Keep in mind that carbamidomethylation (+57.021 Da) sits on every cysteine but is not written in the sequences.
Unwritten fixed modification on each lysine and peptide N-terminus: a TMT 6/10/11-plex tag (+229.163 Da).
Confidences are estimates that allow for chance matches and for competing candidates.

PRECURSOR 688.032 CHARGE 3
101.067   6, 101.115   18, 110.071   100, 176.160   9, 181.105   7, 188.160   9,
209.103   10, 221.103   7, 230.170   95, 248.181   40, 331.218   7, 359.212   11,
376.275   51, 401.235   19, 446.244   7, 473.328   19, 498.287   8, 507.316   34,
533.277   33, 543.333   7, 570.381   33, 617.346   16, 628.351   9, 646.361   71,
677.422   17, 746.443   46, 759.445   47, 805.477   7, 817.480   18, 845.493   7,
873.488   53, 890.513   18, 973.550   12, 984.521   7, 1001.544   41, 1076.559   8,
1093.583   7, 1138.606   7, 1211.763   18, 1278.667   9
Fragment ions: 376.275: y1, 359.212: b1, 446.244: b2, 533.277: b3, 646.361: b4, 759.445: b5, 873.488: b6, 1001.544: b7, 1138.606: b8, 628.351: b4-H2O, 984.521: b7-NH3, 331.218: a1, 845.493: a6, 973.550: a7, 209.103: int HA, 110.071: imm H, 230.170: cleaved tag
Shortlist:
1. ESSLLNQHACAVM(+15.99)K (confidence 0.90)
2. ESSLLNQH(+15.99)ACAVMK (confidence 0.05)
Modifications: oxidation on M13 | Formula: C81[13C]8H150N22[15N]2O27S2 | Explained intensity: 60% | Bond coverage: 9 of 13 | From protein: Alpha-fetoprotein (AFP, P02771) | Residues: 215-228 | Organism: Homo sapiens | Neutral mass: 2061.074 Da

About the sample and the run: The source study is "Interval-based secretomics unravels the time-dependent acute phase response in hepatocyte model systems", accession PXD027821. Organism: Homo sapiens. Experimental condition: material: secretome (cell culture supernatant). Digestion enzyme: trypsin. Instrument for these spectra: Q Exactive.